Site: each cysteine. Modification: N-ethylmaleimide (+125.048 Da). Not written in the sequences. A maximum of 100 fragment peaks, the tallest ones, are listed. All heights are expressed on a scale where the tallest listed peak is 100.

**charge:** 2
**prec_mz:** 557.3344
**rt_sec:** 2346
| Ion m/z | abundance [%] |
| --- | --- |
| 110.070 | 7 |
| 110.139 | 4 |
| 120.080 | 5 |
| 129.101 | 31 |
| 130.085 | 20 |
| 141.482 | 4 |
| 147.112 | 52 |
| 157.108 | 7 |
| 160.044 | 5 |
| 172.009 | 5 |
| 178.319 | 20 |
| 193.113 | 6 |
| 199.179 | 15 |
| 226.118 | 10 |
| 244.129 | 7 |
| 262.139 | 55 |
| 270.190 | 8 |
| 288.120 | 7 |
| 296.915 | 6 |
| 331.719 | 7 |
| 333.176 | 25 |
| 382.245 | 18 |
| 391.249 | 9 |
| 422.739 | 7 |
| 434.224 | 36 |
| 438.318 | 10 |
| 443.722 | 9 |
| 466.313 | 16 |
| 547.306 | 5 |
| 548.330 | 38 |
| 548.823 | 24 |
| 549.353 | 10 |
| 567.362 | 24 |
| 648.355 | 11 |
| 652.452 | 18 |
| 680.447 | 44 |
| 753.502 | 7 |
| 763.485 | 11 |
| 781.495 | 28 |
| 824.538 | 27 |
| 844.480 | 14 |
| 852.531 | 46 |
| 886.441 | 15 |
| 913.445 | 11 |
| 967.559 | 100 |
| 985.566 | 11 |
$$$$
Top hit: RLPVTITADK [confident]
Modifications: none
Theoretical neutral mass: 1112.6554 Da
Matched intensity: 84%
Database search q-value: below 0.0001
Termini: one end was not made by the enzyme
Assigned peaks: y1-H2O = 129.101, y1-NH3 = 130.085, y1 = 147.112, y2-H2O = 244.129, y2 = 262.139, b2 = 270.190, int(TAD) = 288.120, b6-H2O++ = 331.719, y3 = 333.176, b7-H2O++ = 382.245, b7++ = 391.249, y8++ = 422.739, y4 = 434.224, a4 = 438.318, b4 = 466.313, y5 = 547.306, prec-H2O++ = 548.330, prec-NH3++ = 548.823, b5-H2O = 549.353, b5 = 567.362, y6 = 648.355, a6 = 652.452, b6 = 680.447, a7 = 753.502, b7-H2O = 763.485, b7 = 781.495, a8 = 824.538, y8 = 844.480, b8 = 852.531, b9 = 967.559

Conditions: Species in the dataset: Yarrowia lipolytica and Rhodotorula toruloides. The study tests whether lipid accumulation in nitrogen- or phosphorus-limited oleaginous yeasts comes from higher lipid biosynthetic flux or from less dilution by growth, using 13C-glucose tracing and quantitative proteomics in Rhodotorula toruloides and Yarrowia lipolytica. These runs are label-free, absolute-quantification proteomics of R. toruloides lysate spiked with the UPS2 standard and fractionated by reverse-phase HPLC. Sample details: strain: IFO0880; material: cells; method: label-free data-dependent acquisition, Orbitrap Fusion Lumos. The enzyme used for digestion was trypsin. Peptide fragmentation: HCD.